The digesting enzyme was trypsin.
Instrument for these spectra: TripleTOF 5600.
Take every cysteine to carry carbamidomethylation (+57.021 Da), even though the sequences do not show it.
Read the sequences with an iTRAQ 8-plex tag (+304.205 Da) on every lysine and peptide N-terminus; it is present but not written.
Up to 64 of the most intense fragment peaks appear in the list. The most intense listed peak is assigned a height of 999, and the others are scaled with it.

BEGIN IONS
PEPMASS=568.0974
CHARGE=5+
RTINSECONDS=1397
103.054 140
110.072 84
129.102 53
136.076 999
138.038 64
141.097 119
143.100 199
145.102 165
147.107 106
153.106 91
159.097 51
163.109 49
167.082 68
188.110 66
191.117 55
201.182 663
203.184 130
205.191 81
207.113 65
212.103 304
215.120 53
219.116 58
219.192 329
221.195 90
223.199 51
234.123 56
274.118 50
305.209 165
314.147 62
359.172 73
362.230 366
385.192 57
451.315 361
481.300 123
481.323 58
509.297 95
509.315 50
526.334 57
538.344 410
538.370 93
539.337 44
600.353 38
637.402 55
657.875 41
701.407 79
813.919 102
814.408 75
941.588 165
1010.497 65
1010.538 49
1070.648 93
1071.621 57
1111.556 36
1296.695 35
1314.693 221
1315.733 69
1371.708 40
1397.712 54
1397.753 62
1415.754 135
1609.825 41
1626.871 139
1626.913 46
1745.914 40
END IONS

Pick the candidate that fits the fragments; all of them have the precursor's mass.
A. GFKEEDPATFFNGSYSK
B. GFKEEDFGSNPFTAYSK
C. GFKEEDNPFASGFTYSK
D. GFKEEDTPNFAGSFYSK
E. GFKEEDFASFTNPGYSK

D fits best. Count of matched b and y ions: 9 for A, 9 for B, 9 for C, 12 for D and 9 for E.

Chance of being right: 99%
Fragment assignments: 136.08 -> imm Y | 538.34 -> y2 | 362.23 -> b1 | 451.32 -> y1 | 212.10 -> internal-PN | 1314.69 -> b6 | 941.59 -> b3 | 305.21 -> intact tag | 1626.87 -> b9 | 1415.75 -> b7 | 481.30 -> a2 | 813.92 -> b9++ | 509.30 -> b2 | 1070.65 -> b4 | 701.41 -> y3 | 1397.75 -> b7-H2O | 1609.83 -> b9-NH3 | 600.35 -> b5++ | 1296.70 -> b6-H2O